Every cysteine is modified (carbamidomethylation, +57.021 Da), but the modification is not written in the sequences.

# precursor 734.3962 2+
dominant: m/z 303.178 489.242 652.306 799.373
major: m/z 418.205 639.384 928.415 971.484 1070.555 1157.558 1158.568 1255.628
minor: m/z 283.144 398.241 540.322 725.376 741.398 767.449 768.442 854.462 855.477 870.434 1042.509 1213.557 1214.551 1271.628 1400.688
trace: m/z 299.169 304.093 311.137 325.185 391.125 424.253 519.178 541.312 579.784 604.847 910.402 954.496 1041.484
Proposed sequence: VLGQVTEFGNLYK
Estimated confidence: 0.90
Modified residues: none
Intensity explained: 15%
Bonds covered: 5 of 12
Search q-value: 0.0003
From protein: FHA domain protein (MXAN_4648, Q1D3F9)
Position in protein: 437-449
Organism: Myxococcus xanthus
Precursor neutral mass: 1466.778 Da
Interpreted peaks: y8+ = 971.484, y11+ = 1255.628, y9+ = 1070.555, y6+ = 741.398, b4+ = 398.241, y7+ = 870.434

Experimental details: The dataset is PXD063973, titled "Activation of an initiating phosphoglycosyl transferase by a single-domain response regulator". Source species: Myxococcus xanthus DK 1622. Experimental condition: strain: DK1622 background; material: cells. Digestion was done with trypsin. Spectra were acquired by HCD fragmentation; the instrument was Orbitrap Exploris 480.